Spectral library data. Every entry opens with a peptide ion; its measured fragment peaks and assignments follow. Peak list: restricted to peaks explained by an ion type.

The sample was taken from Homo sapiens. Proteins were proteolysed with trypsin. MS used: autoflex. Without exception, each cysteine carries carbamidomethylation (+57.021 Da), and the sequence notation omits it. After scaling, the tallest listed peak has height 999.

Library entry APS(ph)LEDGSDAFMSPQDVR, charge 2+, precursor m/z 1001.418
274.19 188 y(2)
351.20 122 b(4)-H3PO4
578.22 213 b(5)
614.32 999 y(5)
693.25 103 b(6)
701.36 810 y(6)
832.40 458 y(7)
952.33 57 b(9)
952.42 232 precursor-H3PO4++
952.93 420 precursor-H3PO4++ M+1
965.89 55 y(17)++
979.46 332 y(8)
1023.38 61 b(10)
1050.50 221 y(9)
1072.47 73 b(11)-H3PO4
1165.52 127 y(10)
1170.44 70 b(11)
1234.57 70 y(11)-H2O
1309.57 173 y(12)
P(correct): 0.98